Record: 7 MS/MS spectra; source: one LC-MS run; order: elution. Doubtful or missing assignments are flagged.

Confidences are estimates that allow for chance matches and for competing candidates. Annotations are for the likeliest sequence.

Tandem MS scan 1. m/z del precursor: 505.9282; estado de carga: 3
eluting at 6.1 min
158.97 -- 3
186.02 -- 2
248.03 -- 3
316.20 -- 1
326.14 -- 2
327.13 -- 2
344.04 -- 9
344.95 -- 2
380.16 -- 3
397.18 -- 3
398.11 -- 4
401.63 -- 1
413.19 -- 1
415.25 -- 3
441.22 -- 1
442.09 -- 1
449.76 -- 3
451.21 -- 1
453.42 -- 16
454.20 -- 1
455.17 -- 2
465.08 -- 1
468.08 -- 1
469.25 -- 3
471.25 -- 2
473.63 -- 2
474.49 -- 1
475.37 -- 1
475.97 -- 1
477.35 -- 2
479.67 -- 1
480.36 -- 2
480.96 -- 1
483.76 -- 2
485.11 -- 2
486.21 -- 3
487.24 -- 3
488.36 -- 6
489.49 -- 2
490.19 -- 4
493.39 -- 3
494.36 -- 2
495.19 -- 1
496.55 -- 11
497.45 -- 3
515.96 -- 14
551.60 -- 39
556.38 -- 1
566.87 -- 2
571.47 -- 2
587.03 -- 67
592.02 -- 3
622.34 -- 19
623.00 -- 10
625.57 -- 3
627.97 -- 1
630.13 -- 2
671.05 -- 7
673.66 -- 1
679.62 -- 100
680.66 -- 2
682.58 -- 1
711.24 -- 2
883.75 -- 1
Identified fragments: 679.62 y14 2+; 587.03 y12 2+; 551.60 y11 2+; 622.34 y13 2+; 453.42 y14 3+; 515.96 y10 2+; 344.04 b4; 398.11 b5-NH3; 486.21 b6; 397.18 b5-H2O; 158.97 b2; 248.03 y2
Leading candidate: SANAAAANTAAKPETK
Posterior probability: 99%
Modifications: none
Calculated monoisotopic mass: 1514.7689 Da
Precursor error: -4.0 ppm
Species: Eubacterium maltosivorans
Precursor neutral mass: 1514.763 Da
Cleavage: one end was not made by the enzyme

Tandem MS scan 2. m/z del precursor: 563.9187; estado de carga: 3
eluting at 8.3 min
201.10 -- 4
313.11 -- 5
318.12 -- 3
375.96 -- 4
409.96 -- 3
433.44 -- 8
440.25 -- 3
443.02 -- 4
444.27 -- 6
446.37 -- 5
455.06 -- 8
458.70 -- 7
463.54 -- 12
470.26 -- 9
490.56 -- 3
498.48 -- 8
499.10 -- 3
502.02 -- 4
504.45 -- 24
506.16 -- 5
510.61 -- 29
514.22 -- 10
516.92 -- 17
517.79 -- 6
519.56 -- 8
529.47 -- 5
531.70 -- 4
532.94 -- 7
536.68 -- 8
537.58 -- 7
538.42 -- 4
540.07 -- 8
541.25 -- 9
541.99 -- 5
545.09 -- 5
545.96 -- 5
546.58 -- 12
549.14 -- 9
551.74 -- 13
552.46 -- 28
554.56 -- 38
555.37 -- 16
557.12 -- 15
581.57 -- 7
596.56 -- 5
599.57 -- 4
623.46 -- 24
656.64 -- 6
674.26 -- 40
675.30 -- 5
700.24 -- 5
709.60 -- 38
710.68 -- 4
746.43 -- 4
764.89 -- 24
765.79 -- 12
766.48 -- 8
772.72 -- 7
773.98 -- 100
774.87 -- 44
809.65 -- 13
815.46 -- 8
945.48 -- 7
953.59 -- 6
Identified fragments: 773.98 y13 2+; 674.26 y11 2+; 709.60 y12 2+; 557.12 b6-H2O; 809.65 y14 2+; 444.27 b5; 746.43 y6
Leading candidate: AAEATMHTMNN[Deamidated]NQQK
Posterior probability: 50%
Next best: AAEATMHTMNNNQQK selected as M+1, 15%; AAEATMHTMN[Deamidated]NNQQK, 10%; AAEATMHTMNNN[Deamidated]QQK, 10%
The extra dalton could be deamidation or an isotope peak.
Species: Eubacterium maltosivorans
Precursor neutral mass: 1688.734 Da

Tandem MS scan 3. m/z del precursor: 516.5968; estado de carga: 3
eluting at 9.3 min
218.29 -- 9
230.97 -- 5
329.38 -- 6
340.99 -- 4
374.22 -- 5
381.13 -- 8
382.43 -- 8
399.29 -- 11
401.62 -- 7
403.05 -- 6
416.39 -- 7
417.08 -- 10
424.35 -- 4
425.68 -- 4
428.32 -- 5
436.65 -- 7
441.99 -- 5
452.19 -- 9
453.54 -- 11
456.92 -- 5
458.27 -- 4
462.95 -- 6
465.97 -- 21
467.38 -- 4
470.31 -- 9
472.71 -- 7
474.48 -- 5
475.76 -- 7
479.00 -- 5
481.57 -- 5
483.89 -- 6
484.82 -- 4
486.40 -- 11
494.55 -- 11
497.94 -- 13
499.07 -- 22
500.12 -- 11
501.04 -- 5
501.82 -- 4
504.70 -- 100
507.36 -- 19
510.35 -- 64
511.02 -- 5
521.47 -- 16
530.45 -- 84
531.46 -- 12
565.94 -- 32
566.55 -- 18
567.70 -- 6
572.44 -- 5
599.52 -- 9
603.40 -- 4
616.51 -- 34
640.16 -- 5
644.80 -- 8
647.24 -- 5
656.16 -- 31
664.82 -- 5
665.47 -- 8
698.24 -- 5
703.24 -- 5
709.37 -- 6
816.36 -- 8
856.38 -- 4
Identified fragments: 530.45 y9 2+ or b10 2+; 510.35 parent-H2O 3+; 616.51 y11 2+; 565.94 y10 2+; 465.97 y8 2+; 521.47 b10-H2O 2+ or y9-H2O 2+; 399.29 b4-H2O; 417.08 b4; 470.31 y4-H2O or b5-H2O; 416.39 y7 2+; 709.37 y13 2+; 603.40 y5
Leading candidate: EGETAEVEVDKGKR selected as M+1
Posterior probability: 99%
Modifications: none
Calculated monoisotopic mass: 1545.7635 Da
Species: Eubacterium maltosivorans
Precursor neutral mass: 1546.769 Da (M+1 peak)

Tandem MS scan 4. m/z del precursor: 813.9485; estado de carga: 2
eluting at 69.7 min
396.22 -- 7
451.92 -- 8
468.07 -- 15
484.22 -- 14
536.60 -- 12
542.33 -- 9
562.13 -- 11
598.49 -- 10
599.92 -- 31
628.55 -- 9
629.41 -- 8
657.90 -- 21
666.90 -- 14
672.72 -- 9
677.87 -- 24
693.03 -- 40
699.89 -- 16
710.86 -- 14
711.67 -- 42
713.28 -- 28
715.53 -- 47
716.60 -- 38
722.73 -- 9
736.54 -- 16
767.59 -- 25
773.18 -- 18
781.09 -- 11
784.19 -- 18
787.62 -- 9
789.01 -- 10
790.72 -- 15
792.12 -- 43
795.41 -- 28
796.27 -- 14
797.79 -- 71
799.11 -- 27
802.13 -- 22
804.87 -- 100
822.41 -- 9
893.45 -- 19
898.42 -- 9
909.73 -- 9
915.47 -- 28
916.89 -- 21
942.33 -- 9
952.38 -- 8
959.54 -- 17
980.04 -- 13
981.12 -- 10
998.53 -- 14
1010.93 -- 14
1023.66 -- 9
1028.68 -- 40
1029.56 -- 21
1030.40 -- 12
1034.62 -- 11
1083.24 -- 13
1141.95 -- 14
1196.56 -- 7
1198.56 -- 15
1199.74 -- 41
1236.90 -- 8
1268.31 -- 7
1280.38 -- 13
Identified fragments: 804.87 parent-H2O 2+; 715.53 y7; 711.67 b8; 1028.68 y10; 693.03 y14 2+; 599.92 y12 2+; 915.47 y9; 1029.56 y10 13C; 1141.95 y11; 484.22 y4; 998.53 b11; 598.49 b7; 628.55 y6
Leading candidate: ALGADGLLTVSGSHTVK selected as M+1
Posterior probability: 99%
Modifications: none
Calculated monoisotopic mass: 1624.8784 Da
Species: Eubacterium maltosivorans
Precursor neutral mass: 1625.882 Da (M+1 peak)

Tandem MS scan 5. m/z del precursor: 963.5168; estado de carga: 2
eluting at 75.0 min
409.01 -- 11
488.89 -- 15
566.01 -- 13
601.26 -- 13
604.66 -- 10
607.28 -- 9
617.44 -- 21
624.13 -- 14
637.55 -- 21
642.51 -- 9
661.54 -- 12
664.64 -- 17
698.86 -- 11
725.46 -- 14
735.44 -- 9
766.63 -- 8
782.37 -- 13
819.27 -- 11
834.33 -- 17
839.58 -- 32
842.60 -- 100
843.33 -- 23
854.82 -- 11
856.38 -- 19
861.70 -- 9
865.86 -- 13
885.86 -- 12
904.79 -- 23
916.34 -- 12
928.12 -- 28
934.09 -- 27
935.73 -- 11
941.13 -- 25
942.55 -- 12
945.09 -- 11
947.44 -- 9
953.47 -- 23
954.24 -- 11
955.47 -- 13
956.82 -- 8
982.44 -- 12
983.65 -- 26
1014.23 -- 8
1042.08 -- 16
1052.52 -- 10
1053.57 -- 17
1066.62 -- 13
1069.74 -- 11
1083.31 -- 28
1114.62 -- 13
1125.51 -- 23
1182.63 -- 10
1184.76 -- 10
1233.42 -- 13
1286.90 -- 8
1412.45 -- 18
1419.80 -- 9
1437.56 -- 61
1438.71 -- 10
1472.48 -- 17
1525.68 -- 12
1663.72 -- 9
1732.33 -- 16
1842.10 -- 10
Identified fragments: 842.60 y7; 1437.56 b14; 953.47 b10-NH3; 617.44 y5; 856.38 b9; 725.46 b8-H2O; 624.13 b7-H2O; 955.47 y8; 1066.62 b11-NH3; 1438.71 b14 13C; 1182.63 y10; 1052.52 y9-NH3; 642.51 y11 2+ or b7; 1419.80 b14-H2O; 1663.72 b16
Leading candidate: TLVAEGATLNLPKEPESR selected as M+1
Posterior probability: 90%
Modifications: none
Calculated monoisotopic mass: 1924.0266 Da
Species: Eubacterium maltosivorans
Precursor neutral mass: 1925.019 Da (M+1 peak)

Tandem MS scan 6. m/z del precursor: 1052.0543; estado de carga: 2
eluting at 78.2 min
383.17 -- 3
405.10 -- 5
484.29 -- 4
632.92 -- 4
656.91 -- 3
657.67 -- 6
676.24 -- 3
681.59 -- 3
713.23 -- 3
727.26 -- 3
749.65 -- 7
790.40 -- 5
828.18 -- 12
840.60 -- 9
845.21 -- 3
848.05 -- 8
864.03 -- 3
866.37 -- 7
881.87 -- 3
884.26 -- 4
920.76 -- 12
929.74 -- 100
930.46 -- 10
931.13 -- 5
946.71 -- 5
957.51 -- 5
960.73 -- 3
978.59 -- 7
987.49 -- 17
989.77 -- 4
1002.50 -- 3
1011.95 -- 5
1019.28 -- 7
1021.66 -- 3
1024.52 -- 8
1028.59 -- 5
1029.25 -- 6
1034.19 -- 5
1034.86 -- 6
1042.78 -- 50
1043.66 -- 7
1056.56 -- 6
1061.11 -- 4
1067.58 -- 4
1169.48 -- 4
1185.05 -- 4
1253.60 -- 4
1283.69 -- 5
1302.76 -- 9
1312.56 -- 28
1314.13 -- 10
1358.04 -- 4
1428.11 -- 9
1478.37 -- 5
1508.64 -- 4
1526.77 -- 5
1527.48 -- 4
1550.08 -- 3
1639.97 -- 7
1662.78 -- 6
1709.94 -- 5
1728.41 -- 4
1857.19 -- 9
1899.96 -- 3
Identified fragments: 929.74 y17 2+; 1042.78 parent-H2O 2+; 1312.56 y12; 987.49 y18 2+; 920.76 y17-H2O 2+; 1428.11 y13; 848.05 y16 2+; 1639.97 b14; 1056.56 b9-H2O; 1709.94 b15-NH3; 790.40 b7; 1526.77 b13; 1028.59 y10; 1283.69 b11-NH3
Leading candidate: EDYPIGDKRPELIISATGK selected as M+1
Posterior probability: 99%
Modifications: none
Calculated monoisotopic mass: 2101.1055 Da
Species: Eubacterium maltosivorans
Precursor neutral mass: 2102.094 Da (M+1 peak)

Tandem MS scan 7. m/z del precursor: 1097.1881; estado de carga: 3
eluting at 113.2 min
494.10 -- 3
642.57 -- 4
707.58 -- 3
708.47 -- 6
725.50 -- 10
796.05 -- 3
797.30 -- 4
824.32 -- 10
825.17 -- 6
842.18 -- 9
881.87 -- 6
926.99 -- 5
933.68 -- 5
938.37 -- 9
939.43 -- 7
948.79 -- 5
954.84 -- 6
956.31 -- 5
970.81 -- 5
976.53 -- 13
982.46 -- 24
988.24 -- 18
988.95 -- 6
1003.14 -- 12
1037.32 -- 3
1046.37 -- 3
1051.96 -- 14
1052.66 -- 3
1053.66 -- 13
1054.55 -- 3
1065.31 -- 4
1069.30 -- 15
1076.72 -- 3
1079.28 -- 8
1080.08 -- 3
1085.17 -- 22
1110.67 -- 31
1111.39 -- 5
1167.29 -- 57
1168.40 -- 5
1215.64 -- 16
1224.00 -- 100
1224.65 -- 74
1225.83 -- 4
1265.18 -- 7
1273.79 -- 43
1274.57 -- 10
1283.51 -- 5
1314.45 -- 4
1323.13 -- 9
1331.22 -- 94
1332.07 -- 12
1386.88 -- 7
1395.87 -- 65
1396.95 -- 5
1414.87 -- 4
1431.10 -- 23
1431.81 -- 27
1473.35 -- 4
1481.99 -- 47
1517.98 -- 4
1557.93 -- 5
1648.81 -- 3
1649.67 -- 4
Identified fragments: 1224.00 y21 2+; 1331.22 y23 2+; 1395.87 y24 2+; 1167.29 y20 2+; 1481.99 y26 2+; 1273.79 y22 2+; 1110.67 y19 2+; 1431.10 y25 2+; 988.24 y26 3+; 1069.30 b9; 1053.66 y18 2+; 1003.14 y17 2+ or b17 2+; 824.32 y7; 842.18 b7; 938.37 b16 2+ or b8-H2O; 825.17 y7 13C; 956.31 b8; 1283.51 y11; 1557.93 b27 2+; 1649.67 y14 13C; 1648.81 y14
Leading candidate: YYTAEDVNINTQDIAYMQETTKYVTGTR selected as M+1
Posterior probability: 98%
Modifications: none
Calculated monoisotopic mass: 3287.5292 Da
Species: Eubacterium maltosivorans
Precursor neutral mass: 3288.542 Da (M+1 peak)

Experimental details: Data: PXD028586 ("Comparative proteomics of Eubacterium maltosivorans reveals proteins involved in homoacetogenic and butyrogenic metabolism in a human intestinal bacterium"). Taxon: Eubacterium maltosivorans. Recorded for this sample: material: cells; time: late exponential phase. enzyme=trypsin. The spectra come from LTQ Orbitrap, and fragmentation was by CID. Expect fragment mass errors of up to 0.5 m/z.